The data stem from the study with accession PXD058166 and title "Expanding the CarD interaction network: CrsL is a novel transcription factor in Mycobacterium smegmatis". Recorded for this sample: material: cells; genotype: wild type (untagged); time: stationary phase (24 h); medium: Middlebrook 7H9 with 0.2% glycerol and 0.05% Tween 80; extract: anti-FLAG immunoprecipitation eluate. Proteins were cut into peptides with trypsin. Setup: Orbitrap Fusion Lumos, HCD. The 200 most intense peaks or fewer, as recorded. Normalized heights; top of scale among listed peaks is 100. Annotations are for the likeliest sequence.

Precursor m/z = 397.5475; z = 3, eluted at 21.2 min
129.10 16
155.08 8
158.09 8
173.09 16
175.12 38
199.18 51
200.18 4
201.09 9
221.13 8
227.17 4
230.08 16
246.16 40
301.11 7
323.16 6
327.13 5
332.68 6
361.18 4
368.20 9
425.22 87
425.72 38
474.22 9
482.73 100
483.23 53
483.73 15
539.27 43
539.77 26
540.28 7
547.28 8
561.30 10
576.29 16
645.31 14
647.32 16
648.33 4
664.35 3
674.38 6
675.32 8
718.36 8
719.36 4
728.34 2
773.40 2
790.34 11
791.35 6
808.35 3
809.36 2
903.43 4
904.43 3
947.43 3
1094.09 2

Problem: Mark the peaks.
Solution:
mz,ion
175.12,y1+ +R
664.35,y5+
332.68,y5++
368.20,y6++ +A
425.22,y7++ +N
482.73,y8++ +D
539.27,y9++ +I
227.17,b2+ +LI
158.09,y1-NH3+
576.29,y4-NH3+
647.32,y5-NH3+
718.36,y6-NH3+
947.43,y8-NH3+
474.22,y8-NH3++
199.18,a2+
230.08,internal DN
301.11,internal DNA
200.18,a2+ isotope
425.72,y7++ isotope
483.23,y8++ isotope
483.73,y8++ 2nd isotope
539.77,y9++ isotope
540.28,y9++ 2nd isotope
648.33,y5-NH3+ isotope
719.36,y6-NH3+ isotope

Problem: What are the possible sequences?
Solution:
1. LIDNAAFRDR	firm